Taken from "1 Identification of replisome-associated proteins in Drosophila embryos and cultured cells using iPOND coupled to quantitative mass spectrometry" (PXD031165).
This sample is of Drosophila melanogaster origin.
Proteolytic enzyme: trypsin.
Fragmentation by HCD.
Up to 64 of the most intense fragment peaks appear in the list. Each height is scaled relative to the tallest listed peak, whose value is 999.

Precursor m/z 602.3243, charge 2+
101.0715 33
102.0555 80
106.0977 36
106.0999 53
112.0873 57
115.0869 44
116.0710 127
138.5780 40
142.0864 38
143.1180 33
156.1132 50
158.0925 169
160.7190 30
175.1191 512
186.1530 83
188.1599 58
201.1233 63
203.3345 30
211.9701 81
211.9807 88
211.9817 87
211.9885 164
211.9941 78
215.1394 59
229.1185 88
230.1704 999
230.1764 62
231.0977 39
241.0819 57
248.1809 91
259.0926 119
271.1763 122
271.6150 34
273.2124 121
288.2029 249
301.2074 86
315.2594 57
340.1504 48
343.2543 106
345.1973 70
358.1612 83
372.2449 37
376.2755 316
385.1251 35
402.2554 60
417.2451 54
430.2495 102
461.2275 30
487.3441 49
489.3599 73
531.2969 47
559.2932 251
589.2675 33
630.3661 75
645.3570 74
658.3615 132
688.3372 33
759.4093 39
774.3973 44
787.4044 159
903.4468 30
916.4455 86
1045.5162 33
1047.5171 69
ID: [+229.1629]-AEEVEEIR - 99%
Modified residues: a TMT 6/10/11-plex tag on the N-terminus
Elemental formula: C48[13C]4H87N12[15N]O19
Monoisotopic mass: 1202.6346 Da
Bonds covered: 7 of 7
Taxon: Drosophila melanogaster
Measured neutral mass: 1202.634 Da
Marked peaks: 230.1704 is intact tag, 175.1191 is y1, 559.2932 is b3, 288.2029 is y2, 158.0925 is y1-NH3, 787.4044 is b5, 658.3615 is b4, 271.1763 is y2-NH3, 273.2124 is a1, 430.2495 is b2, 916.4455 is b6, 301.2074 is b1, 358.1612 is int(EEV), 102.0555 is imm. E, 630.3661 is a4, 645.3570 is y5, 402.2554 is a2, 112.0873 is imm. R-NH3, 417.2451 is y3, 340.1504 is int(EEV-H2O), 531.2969 is a3, 774.3973 is y6, 759.4093 is a5, 903.4468 is y7